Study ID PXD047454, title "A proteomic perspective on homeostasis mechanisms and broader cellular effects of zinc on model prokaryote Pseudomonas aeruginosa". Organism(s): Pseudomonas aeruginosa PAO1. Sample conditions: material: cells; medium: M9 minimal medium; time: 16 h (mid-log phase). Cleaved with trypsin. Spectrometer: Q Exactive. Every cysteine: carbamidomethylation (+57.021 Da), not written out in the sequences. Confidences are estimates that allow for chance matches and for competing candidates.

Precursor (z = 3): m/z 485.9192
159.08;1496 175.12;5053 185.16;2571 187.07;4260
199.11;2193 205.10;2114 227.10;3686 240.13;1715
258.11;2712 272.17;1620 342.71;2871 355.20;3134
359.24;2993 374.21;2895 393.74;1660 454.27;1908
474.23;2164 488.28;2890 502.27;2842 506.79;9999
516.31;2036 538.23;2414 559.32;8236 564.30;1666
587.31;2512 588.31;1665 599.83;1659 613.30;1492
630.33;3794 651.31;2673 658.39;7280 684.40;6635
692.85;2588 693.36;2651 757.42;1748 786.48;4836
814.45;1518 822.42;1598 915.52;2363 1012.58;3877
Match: AGEADPEKVAEALR [confident]
Molecular formula: C61H102N18O23; Calculated mass: 1454.7365 Da; Precursor mass error: -0.5 ppm; Protein: Leucine-, isoleucine-, valine-, threonine-, and alanine-binding protein (braC, P21175); Residues: 321-334
What each peak is:
- 175.12: y1+
- 359.24: y3+
- 488.28: y4+
- 559.32: y5+
- 658.39: y6+
- 786.48: y7+
- 393.74: y7++
- 915.52: y8+
- 1012.58: y9+
- 506.79: y9++
- 564.30: y10++
- 599.83: y11++
- 692.85: y13++
- 258.11: b3+
- 159.08: int GE-CO
- 187.07: int GE
- 199.11: int PE-CO
- 227.10: int PE
- 355.20: int PEK
- 454.27: int PEKV
- 693.36: y13++ isotope